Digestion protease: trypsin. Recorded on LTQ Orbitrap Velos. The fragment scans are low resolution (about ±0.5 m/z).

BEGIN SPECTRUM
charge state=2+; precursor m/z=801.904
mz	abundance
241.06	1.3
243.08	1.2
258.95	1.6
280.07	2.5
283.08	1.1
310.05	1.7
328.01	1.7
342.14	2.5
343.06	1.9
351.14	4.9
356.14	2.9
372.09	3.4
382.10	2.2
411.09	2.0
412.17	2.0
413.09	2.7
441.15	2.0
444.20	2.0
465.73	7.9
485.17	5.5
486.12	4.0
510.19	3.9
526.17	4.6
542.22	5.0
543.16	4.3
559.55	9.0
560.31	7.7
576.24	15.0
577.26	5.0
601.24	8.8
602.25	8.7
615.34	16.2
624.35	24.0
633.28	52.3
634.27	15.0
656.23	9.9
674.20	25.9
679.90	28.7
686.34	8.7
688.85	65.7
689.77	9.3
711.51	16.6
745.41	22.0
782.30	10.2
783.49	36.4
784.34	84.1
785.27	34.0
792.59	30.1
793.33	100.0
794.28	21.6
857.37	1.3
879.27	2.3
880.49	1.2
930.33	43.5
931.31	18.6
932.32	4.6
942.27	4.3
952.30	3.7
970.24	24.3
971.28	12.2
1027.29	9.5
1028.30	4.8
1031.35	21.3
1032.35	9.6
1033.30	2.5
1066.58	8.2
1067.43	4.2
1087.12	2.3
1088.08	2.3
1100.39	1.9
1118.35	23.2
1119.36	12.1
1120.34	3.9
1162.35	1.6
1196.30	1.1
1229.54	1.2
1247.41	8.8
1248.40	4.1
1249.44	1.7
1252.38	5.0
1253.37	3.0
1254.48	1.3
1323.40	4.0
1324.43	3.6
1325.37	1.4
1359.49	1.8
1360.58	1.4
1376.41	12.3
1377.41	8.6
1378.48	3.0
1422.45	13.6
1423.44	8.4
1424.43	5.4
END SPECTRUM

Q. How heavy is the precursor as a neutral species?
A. Computed: 1601.793 Da. Method: (m/z − 1.00728) × 2.

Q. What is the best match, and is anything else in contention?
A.
* IIEESTHC(cam)GPQAVR(+6)	0.99

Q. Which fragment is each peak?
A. 280.07 y2, 351.14 y3, 356.14 b3, 465.73 y8²⁺, 485.17 b4, 559.55 y10²⁺, 576.24 y5, 577.26 y5 isotope, 615.34 y11-H2O²⁺ or y6-H2O, 624.35 y11²⁺, 633.28 y6, 634.27 y6 isotope, 679.90 y12-H2O²⁺, 688.85 y12²⁺, 745.41 y13²⁺, 782.30 a7, 792.59 precursor-H2O²⁺, 930.33 y8, 931.31 y8 isotope, 942.27 a8, 952.30 b8-H2O, 970.24 b8, 971.28 b8 isotope, 1027.29 b9, 1028.30 b9 isotope, 1031.35 y9, 1032.35 y9 isotope, 1100.39 y10-H2O, 1118.35 y10, 1119.36 y10 isotope, 1247.41 y11, 1248.40 y11 isotope, 1252.38 b11, 1253.37 b11 isotope, 1323.40 b12, 1324.43 b12 isotope, 1376.41 y12, 1377.41 y12 isotope, 1422.45 b13, 1423.44 b13 isotope

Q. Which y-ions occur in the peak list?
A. y2, y3, y5, y6, y8, y9, y10, y11, y12 and y13.

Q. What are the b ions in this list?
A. b3, b4, b8, b9, b11, b12 and b13.

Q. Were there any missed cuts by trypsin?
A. Missed sites: 0.

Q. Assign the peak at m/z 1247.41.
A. m/z 1247.41 is labelled y11, which refers to the last 11 residues (ESTHCGPQAVR), charge 1+.